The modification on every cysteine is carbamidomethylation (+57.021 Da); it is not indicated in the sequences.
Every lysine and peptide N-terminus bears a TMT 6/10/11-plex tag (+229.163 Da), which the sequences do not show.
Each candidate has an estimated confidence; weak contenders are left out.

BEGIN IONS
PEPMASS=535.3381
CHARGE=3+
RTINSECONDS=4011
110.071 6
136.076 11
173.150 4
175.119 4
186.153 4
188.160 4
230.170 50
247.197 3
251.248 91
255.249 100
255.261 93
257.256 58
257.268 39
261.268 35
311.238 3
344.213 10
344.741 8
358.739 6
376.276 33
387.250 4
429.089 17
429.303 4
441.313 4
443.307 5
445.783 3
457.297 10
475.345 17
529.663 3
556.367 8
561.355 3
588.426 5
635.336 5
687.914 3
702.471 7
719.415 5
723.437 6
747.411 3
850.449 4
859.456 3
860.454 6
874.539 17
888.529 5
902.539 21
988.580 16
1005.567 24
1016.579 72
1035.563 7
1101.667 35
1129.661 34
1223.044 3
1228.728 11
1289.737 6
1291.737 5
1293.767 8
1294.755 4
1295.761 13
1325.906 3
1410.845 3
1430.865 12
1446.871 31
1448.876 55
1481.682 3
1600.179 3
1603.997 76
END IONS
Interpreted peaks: {"tag ion": 230.170, "b2²⁺": 358.739, "y1": 376.276, "b3²⁺": 387.250, "y2": 475.345, "parent-NH3³⁺": 529.663, "y3": 588.426, "y4": 702.471, "a4": 874.539, "y6": 888.529, "b4": 902.539, "a5": 988.580, "b5": 1016.579, "a6": 1101.667, "b6": 1129.661, "b7": 1228.728, "parent": 1603.997}
Call: KEGENLVK, 0.99
Mods: only the fixed ones; Formula: C63[13C]12H129N14[15N]3O20; Error: +0.7 ppm; Bonds covered: 6 of 7; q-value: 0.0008; Residues the ladder does not order: K1-E2

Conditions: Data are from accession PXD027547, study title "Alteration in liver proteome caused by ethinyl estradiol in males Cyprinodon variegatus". This one is from Cyprinodon variegatus. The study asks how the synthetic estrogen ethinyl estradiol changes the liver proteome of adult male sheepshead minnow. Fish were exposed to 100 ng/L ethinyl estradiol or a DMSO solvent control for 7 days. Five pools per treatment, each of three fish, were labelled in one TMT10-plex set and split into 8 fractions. Recorded for this sample: run type: fraction series; material: liver; sex: male; TMT mix: 5 ethinyl estradiol 100 ng/L pools and 5 solvent control (DMSO) pools; time: 7 days exposure. Digested with trypsin. The instrument was LTQ Orbitrap Elite.